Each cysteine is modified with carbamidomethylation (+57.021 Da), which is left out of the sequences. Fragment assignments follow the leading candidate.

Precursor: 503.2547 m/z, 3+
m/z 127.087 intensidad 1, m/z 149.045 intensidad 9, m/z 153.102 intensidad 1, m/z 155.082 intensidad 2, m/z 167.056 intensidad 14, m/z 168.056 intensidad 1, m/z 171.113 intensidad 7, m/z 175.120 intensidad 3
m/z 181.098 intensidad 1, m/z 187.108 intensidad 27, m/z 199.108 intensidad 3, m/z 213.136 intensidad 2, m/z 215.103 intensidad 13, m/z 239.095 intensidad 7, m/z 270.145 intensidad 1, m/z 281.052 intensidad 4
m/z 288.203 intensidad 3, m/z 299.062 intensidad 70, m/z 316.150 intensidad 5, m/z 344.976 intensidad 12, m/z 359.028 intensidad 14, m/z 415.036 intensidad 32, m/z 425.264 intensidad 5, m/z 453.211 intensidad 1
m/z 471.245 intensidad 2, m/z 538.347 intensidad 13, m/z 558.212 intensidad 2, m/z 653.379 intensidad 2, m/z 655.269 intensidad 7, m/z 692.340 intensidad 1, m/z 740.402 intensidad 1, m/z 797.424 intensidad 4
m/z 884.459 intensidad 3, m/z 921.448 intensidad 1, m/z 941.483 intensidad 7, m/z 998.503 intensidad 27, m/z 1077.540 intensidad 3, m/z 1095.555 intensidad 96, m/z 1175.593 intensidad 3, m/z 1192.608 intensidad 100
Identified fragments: 175.120 is y1, 288.203 is y2, 425.264 is y3, 213.136 is y3(2+), 538.347 is y4, 653.379 is y5, 740.402 is y6, 797.424 is y7, 884.459 is y8, 941.483 is y9, 471.245 is y9(2+), 998.503 is y10, 1095.555 is y11, 1192.608 is y12, 215.103 is b2, 316.150 is b3, 1077.540 is y11-H2O, 1175.593 is y12-NH3, 187.108 is a2, 127.087 is internal PG-CO, 155.082 is internal PG, 171.113 is internal TP-CO, 181.098 is internal TP-H2O, 199.108 is internal TP, 453.211 is internal SDLH
Call: DVTPPGGSGSDLHLR (confidence 99%)
Modifications: none
Elemental formula: C63H102N20O23
Calculated monoisotopic mass: 1506.7427 Da
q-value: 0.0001
Protein: Hemolin (LOC113500009, A0A7E5W7H7)
Residues: 835-849
Stretches of unproven order: D1-V2

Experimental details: Species in the dataset: Spodoptera frugiperda and Trichoplusia ni. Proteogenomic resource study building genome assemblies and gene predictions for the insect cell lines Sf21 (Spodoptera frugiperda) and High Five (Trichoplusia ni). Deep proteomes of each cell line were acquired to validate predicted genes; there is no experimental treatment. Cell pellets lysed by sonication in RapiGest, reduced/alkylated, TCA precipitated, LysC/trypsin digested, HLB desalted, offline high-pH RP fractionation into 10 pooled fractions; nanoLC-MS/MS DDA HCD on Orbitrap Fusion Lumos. Digestion protease: trypsin. Fragments with a clear isotope pattern were recalculated as singly charged ions.